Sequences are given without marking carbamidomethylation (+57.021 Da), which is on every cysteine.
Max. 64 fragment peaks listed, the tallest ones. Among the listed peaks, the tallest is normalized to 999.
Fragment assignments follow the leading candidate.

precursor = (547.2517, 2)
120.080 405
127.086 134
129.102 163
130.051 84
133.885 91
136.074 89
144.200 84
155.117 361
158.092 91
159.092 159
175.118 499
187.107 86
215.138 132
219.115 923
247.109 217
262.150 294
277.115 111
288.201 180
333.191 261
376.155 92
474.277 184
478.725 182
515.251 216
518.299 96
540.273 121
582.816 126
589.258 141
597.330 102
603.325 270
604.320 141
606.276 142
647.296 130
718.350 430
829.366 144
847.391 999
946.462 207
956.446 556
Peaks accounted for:
y1 +R: 175.118
y2 +I: 288.201
y3 +W: 474.277
y4 +E: 603.325
y5 +D: 718.350
y6 +E: 847.391
y7 +V: 946.462
b2 +M(+15.99)V: 247.109
b3 +E: 376.155
y1-NH3: 158.092
a2: 219.115
p-CH4SO++: 515.251
imm W: 159.092
Best match: M(+15.99)VEDEWIR
Conf.: 99%
Mods: oxidation on M1 | Theoretical neutral mass: 1092.4910 Da | Precursor error: -2.0 ppm | Intensity explained: 52% | Backbone bonds with an ion: 7 of 7 | Organism: Caenorhabditis elegans

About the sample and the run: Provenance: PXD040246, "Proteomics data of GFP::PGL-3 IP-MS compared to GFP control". The sample originates from Caenorhabditis elegans. Sample conditions: material: embryos; treatment: heat stress (26 °C); extract: GFP-Trap immunoprecipitation. Proteolysis was carried out with trypsin. The fragmentation method was HCD, and the measurements were made on Orbitrap Exploris 480.